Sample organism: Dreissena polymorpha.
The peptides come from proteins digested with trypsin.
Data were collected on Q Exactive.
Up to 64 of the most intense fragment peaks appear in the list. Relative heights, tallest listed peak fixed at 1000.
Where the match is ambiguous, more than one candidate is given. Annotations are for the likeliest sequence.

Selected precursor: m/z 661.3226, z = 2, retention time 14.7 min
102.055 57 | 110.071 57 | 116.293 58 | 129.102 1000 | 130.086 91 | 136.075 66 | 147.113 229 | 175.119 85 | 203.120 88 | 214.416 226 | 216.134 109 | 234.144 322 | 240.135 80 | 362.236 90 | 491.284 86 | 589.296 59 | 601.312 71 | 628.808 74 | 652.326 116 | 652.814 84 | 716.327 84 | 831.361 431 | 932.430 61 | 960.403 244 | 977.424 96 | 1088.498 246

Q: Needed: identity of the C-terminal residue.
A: Lysine, written K.

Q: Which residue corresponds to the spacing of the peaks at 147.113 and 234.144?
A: Observed 87.031, residue mass 87.032, matched to serine (S).

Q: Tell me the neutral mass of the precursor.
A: 1320.631 Da, which is the difference m/z − 1.00728 multiplied by 2.

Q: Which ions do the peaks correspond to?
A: {"147.113": "y1", "234.144": "y2", "362.236": "y3", "491.284": "y4", "601.312": "b5", "716.327": "b6", "831.361": "b7", "960.403": "b8", "1088.498": "b9", "129.102": "y1-H2O", "130.086": "y1-NH3", "216.134": "y2-H2O", "652.326": "prec-H2O++", "652.814": "prec-NH3++", "102.055": "E immonium"}

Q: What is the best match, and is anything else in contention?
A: RAPFEDDEKSK, probability 0.99

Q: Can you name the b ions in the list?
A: b5, b6, b7, b8 and b9.

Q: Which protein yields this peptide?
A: ADP-ribosylation factor-binding protein GGA1 (DPMN_181574, A0A9D4DDT2), residues 161 to 171.

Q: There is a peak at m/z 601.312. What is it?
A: m/z 601.312 is due to b5, that is, the first 5 residues (RAPFE), charge 1+.